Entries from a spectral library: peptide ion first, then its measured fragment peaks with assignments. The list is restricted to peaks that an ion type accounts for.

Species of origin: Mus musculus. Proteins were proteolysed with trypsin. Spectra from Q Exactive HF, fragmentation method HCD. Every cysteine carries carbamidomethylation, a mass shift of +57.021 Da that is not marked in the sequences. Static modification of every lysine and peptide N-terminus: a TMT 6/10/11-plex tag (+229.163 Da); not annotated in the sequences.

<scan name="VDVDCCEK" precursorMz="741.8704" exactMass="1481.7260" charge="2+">
<Mz>133.043 230.170 301.243 329.238 376.275 444.265 505.319 515.339 543.334 658.361 665.349 790.397 818.392 825.380 940.407 950.428 978.421 1039.475 1079.470 1107.465 1154.502</Mz>
<int>211 10000 1708 1210 1609 4219 607 387 552 2050 562 378 332 1177 550 346 231 513 261 228 560</int>
<annotation>"imm C(cam)" "tag ion" "a1" "b1" "y1" "b2" "y2" "a3" "b3" "b4" "y3" "a5" "b5" "y4" "y5" "a6" "b6" "y6" "a7" "b7" "y7"</annotation>
</scan>
Est. probability: 99%